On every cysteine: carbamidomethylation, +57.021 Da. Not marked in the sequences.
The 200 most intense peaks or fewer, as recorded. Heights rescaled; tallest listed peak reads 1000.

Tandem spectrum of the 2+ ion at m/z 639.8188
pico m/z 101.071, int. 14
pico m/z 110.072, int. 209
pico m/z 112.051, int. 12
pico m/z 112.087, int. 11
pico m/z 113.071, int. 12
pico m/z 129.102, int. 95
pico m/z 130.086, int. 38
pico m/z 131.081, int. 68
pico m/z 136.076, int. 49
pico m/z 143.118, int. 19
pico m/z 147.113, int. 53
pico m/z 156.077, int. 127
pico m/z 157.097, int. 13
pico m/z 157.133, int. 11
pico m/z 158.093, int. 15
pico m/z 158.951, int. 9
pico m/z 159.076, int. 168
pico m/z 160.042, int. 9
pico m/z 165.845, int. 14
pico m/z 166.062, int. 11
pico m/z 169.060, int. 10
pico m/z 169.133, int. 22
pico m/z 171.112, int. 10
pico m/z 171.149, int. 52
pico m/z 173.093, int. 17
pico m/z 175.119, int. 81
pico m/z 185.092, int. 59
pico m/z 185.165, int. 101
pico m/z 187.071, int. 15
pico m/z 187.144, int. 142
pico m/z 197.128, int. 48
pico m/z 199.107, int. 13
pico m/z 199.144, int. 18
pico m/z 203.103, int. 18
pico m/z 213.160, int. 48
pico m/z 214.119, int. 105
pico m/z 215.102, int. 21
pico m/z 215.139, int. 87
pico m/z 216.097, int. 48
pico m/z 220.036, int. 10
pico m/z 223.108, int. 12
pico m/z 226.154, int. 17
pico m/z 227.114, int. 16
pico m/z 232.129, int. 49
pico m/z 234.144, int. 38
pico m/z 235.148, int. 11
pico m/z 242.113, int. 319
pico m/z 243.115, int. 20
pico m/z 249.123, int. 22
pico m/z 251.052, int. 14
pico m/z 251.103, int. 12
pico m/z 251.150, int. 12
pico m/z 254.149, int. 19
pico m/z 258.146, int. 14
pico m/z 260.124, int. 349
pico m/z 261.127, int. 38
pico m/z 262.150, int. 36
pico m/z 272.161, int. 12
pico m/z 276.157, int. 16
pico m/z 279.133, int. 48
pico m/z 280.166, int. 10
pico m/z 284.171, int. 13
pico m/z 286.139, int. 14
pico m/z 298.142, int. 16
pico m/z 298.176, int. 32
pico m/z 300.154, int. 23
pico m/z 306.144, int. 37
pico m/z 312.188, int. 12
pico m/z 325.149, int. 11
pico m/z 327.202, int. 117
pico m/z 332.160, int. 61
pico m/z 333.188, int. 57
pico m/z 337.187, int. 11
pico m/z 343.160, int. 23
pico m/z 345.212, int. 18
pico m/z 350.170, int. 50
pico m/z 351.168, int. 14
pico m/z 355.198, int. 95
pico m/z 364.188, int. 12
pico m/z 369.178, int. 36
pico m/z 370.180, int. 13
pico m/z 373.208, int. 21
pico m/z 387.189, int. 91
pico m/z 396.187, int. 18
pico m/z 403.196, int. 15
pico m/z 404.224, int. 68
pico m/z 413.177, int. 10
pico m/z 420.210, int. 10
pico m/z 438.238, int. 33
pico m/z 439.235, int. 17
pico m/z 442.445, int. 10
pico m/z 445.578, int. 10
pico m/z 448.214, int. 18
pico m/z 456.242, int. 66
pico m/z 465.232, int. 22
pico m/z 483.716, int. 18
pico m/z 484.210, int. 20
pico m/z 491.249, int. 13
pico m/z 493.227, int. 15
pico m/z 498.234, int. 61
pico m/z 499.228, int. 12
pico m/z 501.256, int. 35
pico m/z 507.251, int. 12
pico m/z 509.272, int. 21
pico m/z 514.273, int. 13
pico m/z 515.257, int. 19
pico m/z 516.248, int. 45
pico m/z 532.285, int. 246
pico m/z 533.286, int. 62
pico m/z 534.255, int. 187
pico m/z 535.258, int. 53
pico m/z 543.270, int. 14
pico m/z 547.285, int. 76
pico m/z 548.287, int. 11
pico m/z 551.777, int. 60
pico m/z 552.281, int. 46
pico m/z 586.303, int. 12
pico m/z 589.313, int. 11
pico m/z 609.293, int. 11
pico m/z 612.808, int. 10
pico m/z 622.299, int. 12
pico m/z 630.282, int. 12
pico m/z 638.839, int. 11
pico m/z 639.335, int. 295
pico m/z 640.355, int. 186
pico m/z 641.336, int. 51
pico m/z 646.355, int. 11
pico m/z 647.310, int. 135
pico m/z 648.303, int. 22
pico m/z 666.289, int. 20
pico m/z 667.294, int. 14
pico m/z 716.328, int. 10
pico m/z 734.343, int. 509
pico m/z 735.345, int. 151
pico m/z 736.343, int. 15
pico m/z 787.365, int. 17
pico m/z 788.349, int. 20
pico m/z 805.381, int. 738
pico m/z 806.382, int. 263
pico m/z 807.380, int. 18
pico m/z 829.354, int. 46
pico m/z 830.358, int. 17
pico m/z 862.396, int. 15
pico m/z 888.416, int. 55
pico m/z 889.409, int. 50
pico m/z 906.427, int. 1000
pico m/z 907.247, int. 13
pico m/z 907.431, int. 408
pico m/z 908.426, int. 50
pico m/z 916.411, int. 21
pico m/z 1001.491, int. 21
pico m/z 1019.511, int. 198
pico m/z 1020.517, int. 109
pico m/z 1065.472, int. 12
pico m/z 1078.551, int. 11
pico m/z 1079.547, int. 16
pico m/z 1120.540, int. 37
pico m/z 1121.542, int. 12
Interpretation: TGTLTASDQAGTR
Estimated confidence: 0.99
Molecular formula: C50H87N17O22
Precursor mass error: +1.5 ppm
Share of listed intensity explained: 62%
Bonds covered: 10 of 12
Organism: Bacillus amyloliquefaciens
Order not fixed by the main ion series: T1-G2, G11-T12
Assigned peaks:
- 101.071: immonium Q
- 112.087: immonium R-NH3
- 131.081: a2
- 158.093: y1-NH3
- 159.076: b2
- 173.093: int. TA
- 175.119: y1
- 187.144: int. TL-CO
- 197.128: int. TL-H2O
- 215.139: int. TL
- 232.129: a3
- 242.113: b3-H2O
- 243.115: b3-H2O isotope
- 254.149: int. GTL-H2O
- 260.124: b3
- 261.127: b3 isotope
- 272.161: int. GTL
- 333.188: y3
- 345.212: a4
- 355.198: b4-H2O
- 373.208: b4
- 403.196: y8^2
- 404.224: y4
- 456.242: b5-H2O
- 501.256: y10-H2O^2
- 514.273: y5-H2O
- 515.257: y5-NH3
- 532.285: y5
- 533.286: y5 isotope
- 551.777: y11-H2O^2
- 552.281: y11-H2O^2 isotope
- 630.282: y6-NH3
- 647.310: y6
- 716.328: y7-H2O
- 734.343: y7
- 735.345: y7 isotope
- 736.343: y7 2nd isotope
- 787.365: y8-H2O
- 788.349: y8-NH3
- 805.381: y8
- 806.382: y8 isotope
- 807.380: y8 2nd isotope
- 888.416: y9-H2O
- 906.427: y9
- 907.431: y9 isotope
- 908.426: y9 2nd isotope
- 1019.511: y10
- 1020.517: y10 isotope

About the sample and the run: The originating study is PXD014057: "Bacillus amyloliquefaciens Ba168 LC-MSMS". The sample analysed here came from Bacillus amyloliquefaciens. Proteins were digested with trypsin. The instrument used was Q Exactive.